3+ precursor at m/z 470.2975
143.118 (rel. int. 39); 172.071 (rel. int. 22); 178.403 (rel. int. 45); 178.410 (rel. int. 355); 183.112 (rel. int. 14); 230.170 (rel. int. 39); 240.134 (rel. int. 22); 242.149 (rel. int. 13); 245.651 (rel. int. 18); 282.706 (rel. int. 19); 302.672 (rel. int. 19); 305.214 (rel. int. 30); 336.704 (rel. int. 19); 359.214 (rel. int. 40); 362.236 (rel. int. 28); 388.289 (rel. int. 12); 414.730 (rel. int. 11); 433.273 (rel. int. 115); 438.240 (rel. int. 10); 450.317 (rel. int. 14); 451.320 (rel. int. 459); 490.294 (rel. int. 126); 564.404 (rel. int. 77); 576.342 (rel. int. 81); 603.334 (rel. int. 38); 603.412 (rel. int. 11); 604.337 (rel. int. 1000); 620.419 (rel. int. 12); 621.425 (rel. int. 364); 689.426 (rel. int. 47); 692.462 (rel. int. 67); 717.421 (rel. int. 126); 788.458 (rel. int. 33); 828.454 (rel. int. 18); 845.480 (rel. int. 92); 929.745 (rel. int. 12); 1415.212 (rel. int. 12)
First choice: (tmtpro)-GAGNLAGLK(tmtpro), firm
Chemical formula: C50[13C]14H111N13[15N]4O17 | Share of listed intensity explained: 79% | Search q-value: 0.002 | From protein: Amino acid transporter heavy chain SLC3A2 (SLC3A2, P08195) | Specificity: one end was not made by the enzyme | Order taken from the database: none
Assignments: [(172.071, "internal-GN"), (242.149, "internal-LAG"), (282.706, "y2 2+"), (305.214, "cleaved tag"), (362.236, "b1"), (433.273, "b2"), (451.320, "y1"), (490.294, "b3"), (564.404, "y2"), (576.342, "a4"), (603.412, "y3-H2O"), (604.337, "b4"), (621.425, "y3"), (689.426, "a5"), (692.462, "y4"), (717.421, "b5"), (788.458, "b6"), (828.454, "b7-NH3"), (845.480, "b7")]

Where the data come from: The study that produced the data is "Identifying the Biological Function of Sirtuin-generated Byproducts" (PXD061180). In terms of species, the sample is from Homo sapiens. Conditions of this sample: strain: HCT116; material: cell lysate; extract: soluble fraction after 48-58 °C heat gradient; multiplexed treatments: water control, O-acetyl-ADP-ribose, ADP-ribose, nicotinamide, NAD, AMP (1 mM each). enzyme=trypsin. Fragment spectra were generated by HCD and measured on Orbitrap Fusion Lumos.